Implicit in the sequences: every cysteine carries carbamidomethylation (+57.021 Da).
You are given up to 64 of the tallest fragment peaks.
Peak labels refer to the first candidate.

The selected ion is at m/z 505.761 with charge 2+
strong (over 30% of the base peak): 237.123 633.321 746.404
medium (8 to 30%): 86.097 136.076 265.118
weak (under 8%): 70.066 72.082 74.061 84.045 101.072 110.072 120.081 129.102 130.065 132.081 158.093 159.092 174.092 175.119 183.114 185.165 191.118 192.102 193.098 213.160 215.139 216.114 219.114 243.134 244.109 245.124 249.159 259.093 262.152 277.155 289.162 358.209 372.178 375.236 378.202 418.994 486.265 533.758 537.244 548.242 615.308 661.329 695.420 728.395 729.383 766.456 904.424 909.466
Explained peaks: 175.119 y1+ +R, 262.152 y2+ +S, 375.236 y3+ +L, 633.321 y5+ +EE, 746.404 y6+ +L, 909.466 y7+ +Y, 265.118 b2+ +TY, 378.202 b3+ +L, 158.093 y1-NH3+, 245.124 y2-NH3+, 358.209 y3-NH3+, 486.265 y4-H2O+, 615.308 y5-H2O+, 728.395 y6-H2O+, 729.383 y6-NH3+, 74.061 a1+, 237.123 a2+, 215.139 internal-LE-CO, 243.134 internal-LE, 249.159 internal-YL-CO, 259.093 internal-EE, 277.155 internal-YL, 372.178 internal-LEE, 84.045 imm. E-H2O, 86.097 imm. L/I, 136.076 imm. Y
Top hit: TYLEELSR
Conf.: 0.99
Also possible: none close
Molecular formula: C44H71N11O16
Monoisotopic mass: 1009.5080 Da
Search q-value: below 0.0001
Protein: Beta-phosphoglucomutase (pgcM, Q0RBC9)
Residues the ladder does not order: none

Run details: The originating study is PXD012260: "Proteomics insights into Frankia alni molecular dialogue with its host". The sample comes from Frankia alni ACN14a. Conditions of this sample: strain: ACN14a. Proteolysis: trypsin. The measurements were made on Q Exactive.